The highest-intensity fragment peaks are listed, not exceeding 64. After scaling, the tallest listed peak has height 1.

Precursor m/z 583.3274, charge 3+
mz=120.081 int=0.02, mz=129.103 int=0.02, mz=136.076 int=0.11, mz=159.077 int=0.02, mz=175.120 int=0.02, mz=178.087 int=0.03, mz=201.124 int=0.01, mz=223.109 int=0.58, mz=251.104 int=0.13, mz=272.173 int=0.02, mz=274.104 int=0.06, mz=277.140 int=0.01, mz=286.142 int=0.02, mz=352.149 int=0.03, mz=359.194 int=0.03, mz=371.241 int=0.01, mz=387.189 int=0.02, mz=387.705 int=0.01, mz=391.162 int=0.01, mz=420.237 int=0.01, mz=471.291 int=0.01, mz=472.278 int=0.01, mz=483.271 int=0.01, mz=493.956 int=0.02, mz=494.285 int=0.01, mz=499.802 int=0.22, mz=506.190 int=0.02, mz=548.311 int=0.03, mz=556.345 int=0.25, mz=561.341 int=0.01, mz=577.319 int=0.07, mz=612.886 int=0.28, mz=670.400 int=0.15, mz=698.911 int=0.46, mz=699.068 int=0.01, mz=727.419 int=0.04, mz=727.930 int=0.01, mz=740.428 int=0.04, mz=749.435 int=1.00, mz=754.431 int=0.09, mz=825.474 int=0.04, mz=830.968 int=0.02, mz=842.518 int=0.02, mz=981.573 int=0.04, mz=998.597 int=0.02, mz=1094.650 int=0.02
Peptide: SYTGDILGVAMLRVPR
Reliability: very strong
Close rivals: none in contention
Chemical formula: C77H130N22O22S; Calculated monoisotopic mass: 1746.9451 Da; Mass error: +8.7 ppm; Share of listed intensity explained: 90%; Bonds covered: 11 of 15; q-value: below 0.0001; Protein: Methyl-accepting chemotaxis protein (DVU_1884, Q72AV6); Residues: 194-209; Precursor neutral mass: 1746.960 Da
What each peak is: 136.08 is imm Y | 159.08 is internal-TG | 175.12 is y1 | 223.11 is a2 | 251.10 is b2 | 272.17 is y2 | 274.10 is internal-TGD | 286.14 is internal-GDI | 352.15 is b3 | 371.24 is y3 | 387.19 is internal-TGDI | 391.16 is b4-H2O | 471.29 is y8++ | 499.80 is y9++ | 506.19 is b5-H2O | 556.35 is y10++ | 577.32 is prec-H2O+++ | 612.89 is y11++ | 670.40 is y12++ | 698.91 is y13++ | 740.43 is y14-H2O++ | 749.44 is y14++ | 825.47 is y7-NH3 | 830.97 is y15++ | 981.57 is y9-NH3 | 998.60 is y9 | 1094.65 is y10-NH3

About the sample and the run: Organisms in this study: Nitratidesulfovibrio vulgaris str. Hildenborough and Methanococcus maripaludis S2. Cleavage enzyme: trypsin. Acquired on Orbitrap Exploris 480 with HCD.